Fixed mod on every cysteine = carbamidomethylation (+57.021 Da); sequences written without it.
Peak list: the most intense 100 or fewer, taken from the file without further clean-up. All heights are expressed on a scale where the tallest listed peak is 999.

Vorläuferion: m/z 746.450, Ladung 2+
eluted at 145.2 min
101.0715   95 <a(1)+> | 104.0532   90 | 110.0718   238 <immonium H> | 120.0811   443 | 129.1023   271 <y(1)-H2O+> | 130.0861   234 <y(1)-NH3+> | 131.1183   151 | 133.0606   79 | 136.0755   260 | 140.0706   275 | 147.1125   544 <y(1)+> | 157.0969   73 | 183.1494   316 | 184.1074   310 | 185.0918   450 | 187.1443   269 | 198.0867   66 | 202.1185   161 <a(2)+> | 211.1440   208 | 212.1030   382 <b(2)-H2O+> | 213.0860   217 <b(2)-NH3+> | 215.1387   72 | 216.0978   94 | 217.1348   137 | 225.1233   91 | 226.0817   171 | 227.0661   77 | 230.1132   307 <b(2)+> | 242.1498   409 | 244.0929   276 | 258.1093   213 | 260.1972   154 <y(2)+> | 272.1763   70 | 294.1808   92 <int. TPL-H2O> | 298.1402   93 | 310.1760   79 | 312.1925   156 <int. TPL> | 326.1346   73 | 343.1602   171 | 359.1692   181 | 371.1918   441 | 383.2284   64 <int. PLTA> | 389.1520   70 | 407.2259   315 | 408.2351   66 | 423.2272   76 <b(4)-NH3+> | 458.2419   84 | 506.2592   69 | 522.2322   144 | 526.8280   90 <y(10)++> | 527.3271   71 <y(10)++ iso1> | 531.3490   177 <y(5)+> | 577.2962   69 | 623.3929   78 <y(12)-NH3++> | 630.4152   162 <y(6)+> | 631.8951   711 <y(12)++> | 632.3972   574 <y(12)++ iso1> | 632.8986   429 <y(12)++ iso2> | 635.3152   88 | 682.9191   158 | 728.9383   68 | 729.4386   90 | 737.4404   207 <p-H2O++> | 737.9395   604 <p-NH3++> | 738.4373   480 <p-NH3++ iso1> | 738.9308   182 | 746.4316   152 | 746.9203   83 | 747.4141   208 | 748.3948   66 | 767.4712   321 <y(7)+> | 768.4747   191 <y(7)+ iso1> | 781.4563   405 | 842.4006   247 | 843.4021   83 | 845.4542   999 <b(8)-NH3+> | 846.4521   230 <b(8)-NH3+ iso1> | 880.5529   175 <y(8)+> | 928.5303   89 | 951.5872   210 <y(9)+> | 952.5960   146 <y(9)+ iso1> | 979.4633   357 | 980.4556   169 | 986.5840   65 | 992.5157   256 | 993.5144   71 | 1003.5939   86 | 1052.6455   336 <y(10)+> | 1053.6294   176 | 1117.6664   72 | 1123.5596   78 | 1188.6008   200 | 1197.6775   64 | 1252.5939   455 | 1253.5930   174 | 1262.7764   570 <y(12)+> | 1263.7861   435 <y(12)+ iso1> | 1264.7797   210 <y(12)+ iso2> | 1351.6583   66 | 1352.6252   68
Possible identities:
1. QTPLTALHVASLIK (prob. 0.99)
PTMs: none
Molecular formula: C68H118N18O19
Monoisotopic mass: 1490.8821 Da
Share of listed intensity explained: 49%
Bonds covered: 9 of 13
Source protein: Aldehyde dehydrogenase 1A1 (ALDH1A1, P00352)
Measured neutral mass: 1490.885 Da
Order not fixed by the main ion series: Q1-T2, P3-L4, A10-L12

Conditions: Biological source: Homo sapiens. Sample conditions: method: Q Exactive, LC-MS/MS. Acquired with HCD fragmentation.